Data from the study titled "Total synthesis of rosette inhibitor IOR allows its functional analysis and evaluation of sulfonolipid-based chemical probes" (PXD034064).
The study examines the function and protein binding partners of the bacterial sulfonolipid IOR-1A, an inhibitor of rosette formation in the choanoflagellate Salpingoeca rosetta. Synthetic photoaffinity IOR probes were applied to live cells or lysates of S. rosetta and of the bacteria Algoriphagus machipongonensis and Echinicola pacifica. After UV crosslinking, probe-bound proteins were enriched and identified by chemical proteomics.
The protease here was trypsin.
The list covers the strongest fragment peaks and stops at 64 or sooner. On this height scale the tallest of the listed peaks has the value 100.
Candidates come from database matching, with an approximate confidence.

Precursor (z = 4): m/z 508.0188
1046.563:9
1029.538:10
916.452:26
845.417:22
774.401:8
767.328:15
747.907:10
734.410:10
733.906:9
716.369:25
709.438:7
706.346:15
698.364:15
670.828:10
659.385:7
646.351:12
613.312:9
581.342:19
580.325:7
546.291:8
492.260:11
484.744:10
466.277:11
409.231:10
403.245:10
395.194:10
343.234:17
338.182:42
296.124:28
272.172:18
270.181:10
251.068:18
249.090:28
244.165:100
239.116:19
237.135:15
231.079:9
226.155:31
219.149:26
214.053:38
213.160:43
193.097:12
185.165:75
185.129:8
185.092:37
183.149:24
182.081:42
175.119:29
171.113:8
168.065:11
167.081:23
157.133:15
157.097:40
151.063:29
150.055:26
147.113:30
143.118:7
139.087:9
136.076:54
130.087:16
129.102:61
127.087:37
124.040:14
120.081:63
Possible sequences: no reliable match